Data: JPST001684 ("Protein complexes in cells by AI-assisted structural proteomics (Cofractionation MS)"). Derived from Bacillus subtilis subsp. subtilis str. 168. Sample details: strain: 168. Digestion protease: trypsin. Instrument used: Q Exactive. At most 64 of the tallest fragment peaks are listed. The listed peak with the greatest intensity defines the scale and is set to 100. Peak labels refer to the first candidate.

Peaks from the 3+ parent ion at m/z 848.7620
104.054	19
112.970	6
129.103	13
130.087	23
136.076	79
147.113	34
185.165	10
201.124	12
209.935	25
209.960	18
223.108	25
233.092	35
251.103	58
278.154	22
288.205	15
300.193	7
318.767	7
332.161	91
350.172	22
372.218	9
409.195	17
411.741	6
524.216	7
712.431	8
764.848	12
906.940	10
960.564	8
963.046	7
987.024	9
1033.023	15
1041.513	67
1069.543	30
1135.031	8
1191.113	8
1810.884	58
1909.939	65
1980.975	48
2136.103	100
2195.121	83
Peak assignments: 147.113 -> y1 +K | 278.154 -> y2 +M | 409.195 -> y3 +M | 524.216 -> y4 +D | 1810.884 -> y17 | 1909.939 -> y18 +V | 1980.975 -> y19 +A | 1041.513 -> y20 2+ +T | 2195.121 -> y21 +L | 1191.113 -> y23 2+ +SV | 251.103 -> b2 +YS | 350.172 -> b3 +V | 2136.103 -> b21 | 129.103 -> y1-H2O | 130.087 -> y1-NH3 | 233.092 -> b2-H2O | 332.161 -> b3-H2O | 223.108 -> a2 | 300.193 -> internal-SVL | 104.054 -> imm. M | 136.076 -> imm. Y
Sequence: YSVLTAVGLLPIAVSGVNIDDMMK and a calcium ion in place of two protons (+37.947 Da), position not fixed by the fragments
Confidence: 40%
Competing matches: none found